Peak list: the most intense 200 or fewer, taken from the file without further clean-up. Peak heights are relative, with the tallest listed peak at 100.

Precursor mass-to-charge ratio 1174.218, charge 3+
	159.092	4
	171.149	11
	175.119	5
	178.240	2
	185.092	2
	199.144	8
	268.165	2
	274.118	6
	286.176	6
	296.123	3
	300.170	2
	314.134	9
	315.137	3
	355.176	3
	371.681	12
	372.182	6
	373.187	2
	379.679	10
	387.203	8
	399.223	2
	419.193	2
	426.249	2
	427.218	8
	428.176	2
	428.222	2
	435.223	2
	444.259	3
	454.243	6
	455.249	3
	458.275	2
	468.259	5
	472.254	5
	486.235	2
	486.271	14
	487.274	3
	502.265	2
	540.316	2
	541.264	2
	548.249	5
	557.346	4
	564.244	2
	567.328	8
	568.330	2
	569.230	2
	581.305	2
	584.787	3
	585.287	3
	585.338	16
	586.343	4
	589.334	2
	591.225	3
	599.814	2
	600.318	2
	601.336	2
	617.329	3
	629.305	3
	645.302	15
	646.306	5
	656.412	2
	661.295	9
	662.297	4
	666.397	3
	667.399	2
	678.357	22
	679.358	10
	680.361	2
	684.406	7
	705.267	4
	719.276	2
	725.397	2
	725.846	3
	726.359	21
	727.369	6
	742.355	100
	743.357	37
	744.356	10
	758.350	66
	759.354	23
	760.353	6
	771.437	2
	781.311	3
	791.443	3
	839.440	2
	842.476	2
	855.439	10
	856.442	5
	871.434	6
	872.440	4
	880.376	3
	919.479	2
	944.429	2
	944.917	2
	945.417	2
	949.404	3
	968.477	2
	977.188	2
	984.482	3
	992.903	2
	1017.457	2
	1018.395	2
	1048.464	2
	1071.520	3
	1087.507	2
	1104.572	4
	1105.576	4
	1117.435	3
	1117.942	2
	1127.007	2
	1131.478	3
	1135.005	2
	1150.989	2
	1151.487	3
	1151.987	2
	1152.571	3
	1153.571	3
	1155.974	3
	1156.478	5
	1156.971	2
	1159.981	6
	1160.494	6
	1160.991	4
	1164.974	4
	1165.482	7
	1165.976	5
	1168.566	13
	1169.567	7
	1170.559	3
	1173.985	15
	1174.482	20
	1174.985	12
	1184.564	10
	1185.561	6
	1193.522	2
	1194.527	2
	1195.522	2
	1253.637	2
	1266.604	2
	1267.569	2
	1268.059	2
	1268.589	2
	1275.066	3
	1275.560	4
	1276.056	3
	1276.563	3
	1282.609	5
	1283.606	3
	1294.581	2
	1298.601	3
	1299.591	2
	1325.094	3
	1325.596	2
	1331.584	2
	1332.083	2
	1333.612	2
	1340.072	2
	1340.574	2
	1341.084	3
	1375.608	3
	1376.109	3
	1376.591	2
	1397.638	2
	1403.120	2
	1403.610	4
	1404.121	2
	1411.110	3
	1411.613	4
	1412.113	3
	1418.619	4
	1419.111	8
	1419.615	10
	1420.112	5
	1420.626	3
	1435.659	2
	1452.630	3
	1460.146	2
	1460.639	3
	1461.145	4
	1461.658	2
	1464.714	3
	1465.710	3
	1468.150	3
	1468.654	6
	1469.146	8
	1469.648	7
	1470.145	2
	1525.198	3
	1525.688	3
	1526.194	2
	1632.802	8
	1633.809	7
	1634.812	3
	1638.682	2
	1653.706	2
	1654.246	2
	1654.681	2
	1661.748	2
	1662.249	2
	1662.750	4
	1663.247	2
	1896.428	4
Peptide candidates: not identified
Precursor neutral mass: 3519.632 Da

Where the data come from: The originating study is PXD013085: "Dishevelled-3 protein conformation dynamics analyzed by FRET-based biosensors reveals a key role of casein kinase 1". Biological source: Homo sapiens. Proteins were digested with trypsin. The method of fragmentation was HCD.